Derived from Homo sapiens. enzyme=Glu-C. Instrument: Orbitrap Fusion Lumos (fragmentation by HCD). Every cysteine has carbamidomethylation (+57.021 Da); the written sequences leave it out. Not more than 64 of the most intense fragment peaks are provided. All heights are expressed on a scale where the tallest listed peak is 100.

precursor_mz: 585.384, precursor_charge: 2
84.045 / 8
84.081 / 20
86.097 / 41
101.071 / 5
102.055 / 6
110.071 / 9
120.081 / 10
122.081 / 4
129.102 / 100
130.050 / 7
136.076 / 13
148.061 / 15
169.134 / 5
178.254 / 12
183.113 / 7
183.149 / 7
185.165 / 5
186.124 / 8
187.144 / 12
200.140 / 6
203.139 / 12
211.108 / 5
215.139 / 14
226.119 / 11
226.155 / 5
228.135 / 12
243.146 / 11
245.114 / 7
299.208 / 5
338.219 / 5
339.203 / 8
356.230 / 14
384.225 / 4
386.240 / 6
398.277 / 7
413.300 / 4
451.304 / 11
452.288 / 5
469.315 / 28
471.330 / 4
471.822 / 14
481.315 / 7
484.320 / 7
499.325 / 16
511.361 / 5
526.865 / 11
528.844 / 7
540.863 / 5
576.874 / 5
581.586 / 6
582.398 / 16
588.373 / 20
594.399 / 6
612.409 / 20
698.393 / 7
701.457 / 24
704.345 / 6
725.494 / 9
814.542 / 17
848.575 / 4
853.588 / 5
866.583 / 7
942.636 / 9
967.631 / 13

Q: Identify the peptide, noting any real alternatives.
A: LNKLLGKVTIA - 99%

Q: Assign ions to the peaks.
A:
ion	m/z
y2	203.139
y6	588.373
y7	701.457
y8	814.542
y9	942.636
y9^2	471.822
y10^2	528.844
b2	228.135
b3	356.230
b4	469.315
b5	582.398
b8	866.583
b9	967.631
b9^2	484.320
b10^2	540.863
b2-NH3	211.108
b3-H2O	338.219
b3-NH3	339.203
b4-H2O	451.304
b4-NH3	452.288
b8-H2O	848.575
a2	200.140
parent-NH3^2	576.874
int(GK)	186.124
int(TI-CO)	187.144
int(TI)	215.139
int(NK)	243.146
int(LGK)	299.208
int(GKVT)	386.240
int(LGKV)	398.277
imm(K-NH3)	84.081
imm(L/I)	86.097

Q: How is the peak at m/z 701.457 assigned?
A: The ion at m/z 701.457 is y7, corresponding to the last 7 residues (LGKVTIA), charge 1+.

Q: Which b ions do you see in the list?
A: b2, b3, b4, b5, b8, b9 and b10.